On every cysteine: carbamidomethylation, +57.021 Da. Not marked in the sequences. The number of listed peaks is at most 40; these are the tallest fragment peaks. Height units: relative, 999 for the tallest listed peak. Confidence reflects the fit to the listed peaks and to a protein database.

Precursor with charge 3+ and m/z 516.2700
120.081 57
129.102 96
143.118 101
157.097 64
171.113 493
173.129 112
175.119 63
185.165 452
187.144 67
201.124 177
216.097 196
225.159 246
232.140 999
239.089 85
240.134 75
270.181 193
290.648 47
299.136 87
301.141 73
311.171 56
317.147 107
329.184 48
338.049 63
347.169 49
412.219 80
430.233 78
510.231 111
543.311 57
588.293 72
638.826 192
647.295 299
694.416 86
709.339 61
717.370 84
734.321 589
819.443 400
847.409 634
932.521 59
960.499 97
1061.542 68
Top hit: LGVTNTIISHYDGR selected as M+1 (probable)
PTMs: none
Formula: C67H108N20O22
Monoisotopic mass: 1544.7947 Da
Share of listed intensity explained: 71%
Bond coverage: 12 of 13
Protein: 28S rRNA (cytosine(4447)-C(5))-methyltransferase (NOP2, P46087)
Position in protein: 432-445
Measured neutral mass: 1545.788 Da (M+1 peak)
Order not fixed by the main ion series: L1-G2
Peak labels: 129.102 is int GV-28 | 143.118 is a2 | 157.097 is int GV | 171.113 is b2 | 173.129 is int VT-28 | 175.119 is y1 | 201.124 is int VT | 216.097 is int TN | 232.140 is y2 | 270.181 is b3 | 299.136 is int TNT-18 | 311.171 is int NTI-18 | 317.147 is int TNT | 329.184 is int NTI | 347.169 is y3 | 430.233 is int TNTI | 510.231 is y4 | 588.293 is y10^2 | 638.826 is y11^2 | 647.295 is y5 | 734.321 is y6 | 847.409 is y7 | 960.499 is y8 | 1061.542 is y9

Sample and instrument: The sample derives from Homo sapiens. Peptides were produced with trypsin as the protease. Peptide fragmentation: HCD.